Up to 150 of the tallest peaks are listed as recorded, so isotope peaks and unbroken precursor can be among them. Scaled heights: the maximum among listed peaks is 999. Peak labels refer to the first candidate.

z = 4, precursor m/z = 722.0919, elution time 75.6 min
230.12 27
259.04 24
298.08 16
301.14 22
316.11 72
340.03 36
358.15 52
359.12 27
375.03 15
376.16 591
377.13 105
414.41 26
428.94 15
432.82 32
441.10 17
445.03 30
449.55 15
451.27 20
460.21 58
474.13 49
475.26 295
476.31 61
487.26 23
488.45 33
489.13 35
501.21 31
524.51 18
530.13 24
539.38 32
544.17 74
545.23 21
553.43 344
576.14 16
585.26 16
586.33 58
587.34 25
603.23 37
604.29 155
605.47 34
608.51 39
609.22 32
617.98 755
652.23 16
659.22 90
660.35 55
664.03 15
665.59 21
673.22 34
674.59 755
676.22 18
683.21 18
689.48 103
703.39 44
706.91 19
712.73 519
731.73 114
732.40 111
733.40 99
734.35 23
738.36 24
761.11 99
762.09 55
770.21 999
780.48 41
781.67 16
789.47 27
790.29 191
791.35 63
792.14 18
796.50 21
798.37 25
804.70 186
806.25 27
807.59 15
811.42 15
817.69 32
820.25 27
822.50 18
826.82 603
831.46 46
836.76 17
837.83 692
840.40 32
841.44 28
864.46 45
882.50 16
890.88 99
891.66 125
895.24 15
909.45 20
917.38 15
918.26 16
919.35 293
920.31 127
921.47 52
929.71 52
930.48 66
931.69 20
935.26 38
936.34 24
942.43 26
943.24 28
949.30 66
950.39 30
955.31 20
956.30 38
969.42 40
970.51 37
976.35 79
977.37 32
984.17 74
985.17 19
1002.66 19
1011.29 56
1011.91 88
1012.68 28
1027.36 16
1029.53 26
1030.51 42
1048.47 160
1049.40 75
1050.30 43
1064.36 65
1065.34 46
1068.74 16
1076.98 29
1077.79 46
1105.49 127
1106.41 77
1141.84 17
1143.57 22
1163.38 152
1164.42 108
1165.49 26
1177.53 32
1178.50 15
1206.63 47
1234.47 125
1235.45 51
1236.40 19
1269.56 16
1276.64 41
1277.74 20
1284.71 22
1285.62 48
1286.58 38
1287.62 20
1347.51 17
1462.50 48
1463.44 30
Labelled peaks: y1 +K[TMT6plex] at 376.16, y2 +V at 475.26, y3 +E at 604.29, y4 +E at 733.40, y5 +M at 864.46, y10²⁺ at 712.73, y11²⁺ +D at 770.21, y12²⁺ +L at 826.82, y13²⁺ +E at 890.88, y16²⁺ +EGE at 1048.47, b3 +[TMT6plex]-EGN at 530.13, b4 +E at 659.22, b5 +M at 790.29, b6 +E at 919.35, b7 +G at 976.35, b8 +E at 1105.49, b8²⁺ at 553.43, b9 +E at 1234.47, b9²⁺ at 617.98, b10 +L at 1347.51, b10²⁺ at 674.59, b11 +D at 1462.50, b11²⁺ at 731.73, b16²⁺ at 1011.91, y3-H2O at 586.33, y1 13C at 377.13, y2 13C at 476.31, y3 13C at 605.47, y4 13C at 734.35, b5 13C at 791.35, b6 13C at 920.31, b7 13C at 977.37, b8 13C at 1106.41, b11 13C at 1463.44
Suggested sequence: [TMT6plex]-EGNEMEGEELDPLDAYMEEVK[TMT6plex], probability 99%
Elemental formula: C117[13C]8H195N25[15N]2O46S2 | Theoretical neutral mass: 2884.3400 Da | Precursor mass error: -0.5 ppm | Cleavages seen: 14 of 20 | Organism: Homo sapiens | Observed mass: 2884.338 Da | Order not fixed by the main ion series: E1-N3, P12-Y16

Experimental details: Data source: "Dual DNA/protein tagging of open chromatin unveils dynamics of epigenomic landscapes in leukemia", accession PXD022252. Taxon: Homo sapiens. The study introduces iDAPT, a combined transposase/peroxidase method that tags DNA and proteins at accessible chromatin, and uses iDAPT-MS to identify proteins bound to open chromatin. It was applied to human leukemia cell lines, including granulocytic differentiation of acute promyelocytic leukemia cells. Conditions are multiplexed by TMT labelling within each run. Sample conditions: material: nuclear lysate; extract: streptavidin enrichment of biotin-tagged chromatin proteins. Protein digestion was performed with trypsin. Setup: LTQ Orbitrap, CID. The fragment scans are low resolution (about ±0.5 m/z).